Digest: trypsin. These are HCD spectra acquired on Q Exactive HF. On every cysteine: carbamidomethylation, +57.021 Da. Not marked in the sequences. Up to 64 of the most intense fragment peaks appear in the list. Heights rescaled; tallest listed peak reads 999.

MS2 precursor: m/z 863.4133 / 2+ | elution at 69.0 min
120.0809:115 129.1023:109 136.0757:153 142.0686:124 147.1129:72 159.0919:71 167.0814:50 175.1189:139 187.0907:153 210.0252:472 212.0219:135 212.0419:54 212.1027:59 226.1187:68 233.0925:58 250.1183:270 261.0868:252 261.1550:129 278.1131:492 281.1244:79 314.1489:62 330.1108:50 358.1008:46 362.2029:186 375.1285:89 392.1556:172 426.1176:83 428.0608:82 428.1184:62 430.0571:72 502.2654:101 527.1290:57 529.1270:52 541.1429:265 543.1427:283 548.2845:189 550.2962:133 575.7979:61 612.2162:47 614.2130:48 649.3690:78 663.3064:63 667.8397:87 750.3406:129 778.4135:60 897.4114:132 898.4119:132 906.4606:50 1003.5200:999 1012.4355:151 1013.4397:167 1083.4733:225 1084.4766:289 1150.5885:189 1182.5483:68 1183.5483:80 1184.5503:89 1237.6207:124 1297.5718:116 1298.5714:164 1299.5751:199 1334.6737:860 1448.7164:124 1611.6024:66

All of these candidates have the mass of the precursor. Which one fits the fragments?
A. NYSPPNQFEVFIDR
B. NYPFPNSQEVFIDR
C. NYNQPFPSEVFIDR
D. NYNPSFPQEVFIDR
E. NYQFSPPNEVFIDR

D: NYNPSFPQEVFIDR. Totals of matched b and y ions: 6 for A, 7 for B, 9 for C, 15 for D and 6 for E.

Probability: 0.99
Fragment ions: F immonium = 120.0809, Y immonium = 136.0757, y1 = 175.1189, NP internal = 212.1027, PQ internal = 226.1187, a2 = 250.1183, b2-NH3 = 261.0868, b2 = 278.1131, b3-NH3 = 375.1285, b3 = 392.1556, y8++ = 502.2654, y4 = 550.2962, y9++ = 575.7979, y5 = 649.3690, y11++ = 667.8397, y6 = 778.4135, y7 = 906.4606, y8 = 1003.5200, y9 = 1150.5885, y10 = 1237.6207, y11 = 1334.6737, y12 = 1448.7164